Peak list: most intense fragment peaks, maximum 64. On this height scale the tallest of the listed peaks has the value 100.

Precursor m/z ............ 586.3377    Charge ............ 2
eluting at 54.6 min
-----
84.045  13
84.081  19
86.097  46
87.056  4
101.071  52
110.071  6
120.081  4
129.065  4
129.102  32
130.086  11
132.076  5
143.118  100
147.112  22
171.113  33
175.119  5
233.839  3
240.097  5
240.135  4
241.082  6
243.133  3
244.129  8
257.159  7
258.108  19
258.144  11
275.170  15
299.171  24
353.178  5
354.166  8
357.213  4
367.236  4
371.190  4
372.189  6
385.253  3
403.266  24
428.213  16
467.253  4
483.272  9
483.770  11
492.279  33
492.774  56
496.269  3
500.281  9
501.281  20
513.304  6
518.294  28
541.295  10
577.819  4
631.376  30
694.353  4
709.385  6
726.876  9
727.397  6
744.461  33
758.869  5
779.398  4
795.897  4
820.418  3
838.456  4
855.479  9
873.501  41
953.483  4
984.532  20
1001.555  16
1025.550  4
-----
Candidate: GIQELIDKQK (99%)
Modified residues: none; Molecular formula: C51H90N14O17; Calculated mass: 1170.6608 Da; Matched intensity: 86%; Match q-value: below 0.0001; Organism: Bacillus atrophaeus; Neutral mass: 1170.661 Da
Interpreted peaks: 84.05 imm E-H2O, 84.08 imm K-NH3, 86.10 imm L/I, 101.07 imm Q, 129.10 y_1-H2O, 130.09 y_1-NH3, 143.12 a_2, 147.11 y_1, 171.11 b_2, 240.10 internal QE-H2O, 243.13 internal EL, 244.13 internal DK, 257.16 y_2-H2O, 258.11 internal QE, 258.14 y_2-NH3, 275.17 y_2, 299.17 b_3, 353.18 internal IQE-H2O, 357.21 internal IDK, 371.19 internal IQE, 372.19 internal DKQ, 385.25 y_3-H2O, 403.27 y_3, 428.21 b_4, 492.28 y_8-H2O^2, 492.77 y_8-NH3^2, 500.28 y_4-H2O, 501.28 y_8^2, 513.30 a_5, 518.29 y_4, 541.30 b_5, 577.82 precursor-NH3^2, 631.38 y_5, 744.46 y_6, 855.48 y_7-H2O, 873.50 y_7, 984.53 y_8-NH3, 1001.56 y_8, 1025.55 b_9

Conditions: Source species: Bacillus atrophaeus ATCC 9372. Experimental condition: strain: ATCC 9372; material: spores; extract: SDS-PAGE single band, trypsin digest. Proteolytic enzyme: trypsin. Acquisition instrument: Q Exactive HF.